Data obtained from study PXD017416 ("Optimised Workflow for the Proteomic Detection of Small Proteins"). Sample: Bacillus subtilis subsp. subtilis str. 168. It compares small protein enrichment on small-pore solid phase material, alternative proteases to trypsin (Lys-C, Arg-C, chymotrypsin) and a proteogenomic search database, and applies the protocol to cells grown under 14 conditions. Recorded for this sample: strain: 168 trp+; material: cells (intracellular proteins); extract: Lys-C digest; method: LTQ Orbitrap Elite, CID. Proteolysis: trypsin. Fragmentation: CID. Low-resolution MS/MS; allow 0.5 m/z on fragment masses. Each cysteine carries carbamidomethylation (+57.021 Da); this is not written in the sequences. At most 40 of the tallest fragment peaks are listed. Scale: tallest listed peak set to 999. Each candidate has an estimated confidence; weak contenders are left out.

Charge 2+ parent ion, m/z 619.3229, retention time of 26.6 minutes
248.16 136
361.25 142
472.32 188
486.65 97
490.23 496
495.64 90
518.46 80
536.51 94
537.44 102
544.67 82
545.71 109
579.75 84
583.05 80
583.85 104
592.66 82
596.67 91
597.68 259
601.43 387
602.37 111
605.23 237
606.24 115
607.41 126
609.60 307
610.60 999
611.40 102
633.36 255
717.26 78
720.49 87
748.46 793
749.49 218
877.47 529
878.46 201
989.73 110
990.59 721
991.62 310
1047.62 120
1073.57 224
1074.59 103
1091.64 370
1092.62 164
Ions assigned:
  610.60 prec-H2O 2+
  748.46 b6
  990.59 b8
  877.47 b7
  490.23 y4
  1091.64 b9
  991.62 b8 isotope
  633.36 b5
  605.23 y5
  1073.57 b9-H2O or y9-NH3
  749.49 b6 isotope
  878.46 b7 isotope
  472.32 y4-H2O
  1092.62 b9 isotope
  361.25 y3
  248.16 y2
  606.24 y5 isotope
  989.73 y8
  720.49 y6
  518.46 b4
Best candidate: FTLRDDELTK (99%)
Modified residues: none
Molecular formula: C54H88N14O19
Calculated monoisotopic mass: 1236.6350 Da
Intensity explained: 71%
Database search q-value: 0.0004
Source protein: Phosphoserine aminotransferase (serC, P80862)
Observed mass: 1236.631 Da